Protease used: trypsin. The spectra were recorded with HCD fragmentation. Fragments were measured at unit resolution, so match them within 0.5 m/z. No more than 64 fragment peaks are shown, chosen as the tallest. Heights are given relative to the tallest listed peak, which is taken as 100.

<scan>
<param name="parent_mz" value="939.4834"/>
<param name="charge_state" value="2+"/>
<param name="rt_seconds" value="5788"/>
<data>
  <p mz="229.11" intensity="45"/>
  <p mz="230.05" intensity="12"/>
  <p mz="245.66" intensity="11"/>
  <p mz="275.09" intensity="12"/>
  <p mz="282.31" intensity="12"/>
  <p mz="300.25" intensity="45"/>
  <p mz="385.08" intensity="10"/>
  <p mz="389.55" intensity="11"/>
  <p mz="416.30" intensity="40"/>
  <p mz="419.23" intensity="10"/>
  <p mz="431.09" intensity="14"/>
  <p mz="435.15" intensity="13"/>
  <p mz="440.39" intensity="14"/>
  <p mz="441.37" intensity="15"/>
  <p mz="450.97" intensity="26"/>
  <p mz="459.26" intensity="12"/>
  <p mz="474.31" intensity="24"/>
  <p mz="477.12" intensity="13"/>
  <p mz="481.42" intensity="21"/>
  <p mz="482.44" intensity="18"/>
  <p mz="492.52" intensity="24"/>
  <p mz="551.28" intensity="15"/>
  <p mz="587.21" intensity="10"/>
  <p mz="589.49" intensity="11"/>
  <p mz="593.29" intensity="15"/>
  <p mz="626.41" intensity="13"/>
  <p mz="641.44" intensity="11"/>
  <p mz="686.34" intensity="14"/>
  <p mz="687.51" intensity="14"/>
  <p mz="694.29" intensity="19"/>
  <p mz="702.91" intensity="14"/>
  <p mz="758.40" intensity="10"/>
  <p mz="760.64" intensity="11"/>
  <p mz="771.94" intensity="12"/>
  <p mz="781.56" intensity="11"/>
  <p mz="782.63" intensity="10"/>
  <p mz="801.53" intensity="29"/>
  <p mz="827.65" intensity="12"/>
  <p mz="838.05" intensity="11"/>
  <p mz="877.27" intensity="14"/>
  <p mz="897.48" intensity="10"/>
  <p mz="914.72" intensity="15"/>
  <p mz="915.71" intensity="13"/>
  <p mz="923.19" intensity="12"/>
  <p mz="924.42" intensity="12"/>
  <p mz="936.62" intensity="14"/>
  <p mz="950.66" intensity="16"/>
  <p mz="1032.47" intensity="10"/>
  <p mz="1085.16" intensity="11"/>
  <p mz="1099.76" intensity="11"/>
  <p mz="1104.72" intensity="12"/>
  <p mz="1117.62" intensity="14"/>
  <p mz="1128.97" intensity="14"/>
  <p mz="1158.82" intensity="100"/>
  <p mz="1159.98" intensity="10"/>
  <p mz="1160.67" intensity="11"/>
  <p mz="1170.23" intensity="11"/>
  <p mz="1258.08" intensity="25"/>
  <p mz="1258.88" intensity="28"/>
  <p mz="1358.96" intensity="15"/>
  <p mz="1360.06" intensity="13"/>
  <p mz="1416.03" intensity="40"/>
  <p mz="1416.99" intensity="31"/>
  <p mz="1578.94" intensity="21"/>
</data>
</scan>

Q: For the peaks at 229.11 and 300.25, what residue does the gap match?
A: The match is alanine (A): gap 71.14, residue mass 71.04.

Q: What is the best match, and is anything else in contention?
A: VEAYGTVDELNSALGLAR
Confidence in the match: 99%

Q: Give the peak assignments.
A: {"1158.82": "y11", "229.11": "b2", "300.25": "b3", "416.30": "y4", "1416.03": "y14", "1416.99": "y14 iso1", "801.53": "y8", "1578.94": "y15", "593.29": "a6", "1358.96": "y13", "914.72": "y9", "687.51": "y7", "1360.06": "y13 iso1", "282.31": "b3-H2O", "1159.98": "y11 iso1"}

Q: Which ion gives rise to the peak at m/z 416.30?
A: m/z 416.30, ion y4, the last 4 residues (GLAR), charge 1+.

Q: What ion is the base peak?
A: For m/z 1158.82, the assignment is y11: the last 11 residues (DELNSALGLAR), charge 1+.